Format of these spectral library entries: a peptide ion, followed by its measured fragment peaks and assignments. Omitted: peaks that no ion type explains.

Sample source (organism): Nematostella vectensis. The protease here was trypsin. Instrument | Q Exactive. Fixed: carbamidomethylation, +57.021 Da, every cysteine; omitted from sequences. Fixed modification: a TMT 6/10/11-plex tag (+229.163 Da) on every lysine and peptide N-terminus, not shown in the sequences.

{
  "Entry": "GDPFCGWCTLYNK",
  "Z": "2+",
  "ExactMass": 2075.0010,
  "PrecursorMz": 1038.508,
  "mzs": [120.081, 136.075, 159.091, 230.170, 287.191, 376.275, 402.218, 490.318, 618.343, 646.339, 653.380, 766.462, 778.374, 806.366, 863.386, 867.510, 1021.471, 1027.541, 1049.465, 1430.664, 1674.806],
  "intensities": [8, 6, 5, 100, 7, 32, 95, 17, 4, 6, 16, 4, 4, 7, 6, 6, 7, 8, 5, 3, 6],
  "label": ["immonium F", "immonium Y", "immonium W", "intact tag", "b1", "y1", "b2", "y2", "a4", "b4", "y3", "y4", "a5", "b5", "b6", "y5", "a7", "y6", "b7", "y9", "y11"]
}
Certainty: very strong

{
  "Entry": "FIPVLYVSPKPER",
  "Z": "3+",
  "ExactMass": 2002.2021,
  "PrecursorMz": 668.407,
  "mzs": [120.080, 136.075, 169.133, 175.118, 197.127, 230.169, 310.211, 349.242, 377.237, 401.212, 462.325, 490.320, 542.347, 587.372, 686.440, 799.524, 838.495, 855.520, 942.552, 962.586, 1041.620, 1204.682, 1317.766, 1513.886, 1626.972],
  "intensities": [50, 89, 19, 46, 26, 100, 20, 19, 83, 15, 19, 93, 9, 19, 49, 46, 10, 42, 45, 14, 30, 27, 24, 76, 9],
  "label": ["immonium F", "immonium Y", "int. PV-CO", "y1", "int. PV", "intact tag", "int. IPV", "a1", "b1", "y3", "a2", "b2", "int. SPK", "b3", "b4", "b5", "y5-NH3", "y5", "y6", "b6", "y7", "y8", "y9", "y11", "y12"]
}
Certainty: very strong